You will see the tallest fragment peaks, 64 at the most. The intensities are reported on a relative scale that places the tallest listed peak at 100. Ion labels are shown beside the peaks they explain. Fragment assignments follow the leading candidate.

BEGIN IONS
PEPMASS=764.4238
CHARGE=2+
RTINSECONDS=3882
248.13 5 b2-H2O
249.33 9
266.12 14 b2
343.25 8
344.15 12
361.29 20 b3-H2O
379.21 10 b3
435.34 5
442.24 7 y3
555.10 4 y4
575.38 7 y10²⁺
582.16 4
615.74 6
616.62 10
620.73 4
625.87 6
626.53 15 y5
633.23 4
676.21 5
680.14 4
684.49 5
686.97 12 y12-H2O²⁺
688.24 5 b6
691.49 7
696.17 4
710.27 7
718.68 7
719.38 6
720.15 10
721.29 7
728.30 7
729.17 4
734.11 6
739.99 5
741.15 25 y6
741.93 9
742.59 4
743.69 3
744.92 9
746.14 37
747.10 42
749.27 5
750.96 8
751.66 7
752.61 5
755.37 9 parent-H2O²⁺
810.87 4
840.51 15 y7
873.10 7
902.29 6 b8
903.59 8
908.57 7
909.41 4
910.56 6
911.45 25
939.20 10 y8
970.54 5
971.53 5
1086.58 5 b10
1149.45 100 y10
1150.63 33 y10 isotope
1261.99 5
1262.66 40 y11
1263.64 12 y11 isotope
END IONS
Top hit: HQLPLVVDAIC(cam)TR(+6)
Probability correct: 0.99
Other contenders: none
Molecular formula: C60[13C]6H112N20O19S | Theoretical neutral mass: 1526.8335 Da | Error: -0.3 ppm | Share of listed intensity explained: 50% | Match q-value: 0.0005 | Protein match: Rabankyrin-5 (Ankfy1, Q810B6) | Position in protein: 665-677 | Stretches of unproven order: H1-Q2, P4-L5, C11-R13

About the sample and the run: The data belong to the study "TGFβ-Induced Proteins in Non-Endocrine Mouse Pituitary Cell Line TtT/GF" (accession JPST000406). Origin (species): Mus musculus. Experimental condition: strain: TtT/GF; material: cultured cells; silac mix: vehicle (light) and TGFβ (heavy); fraction: fraction 12. The peptides come from proteins digested with trypsin. Which instrument? LTQ Orbitrap. Expect fragment mass errors of up to 0.5 m/z.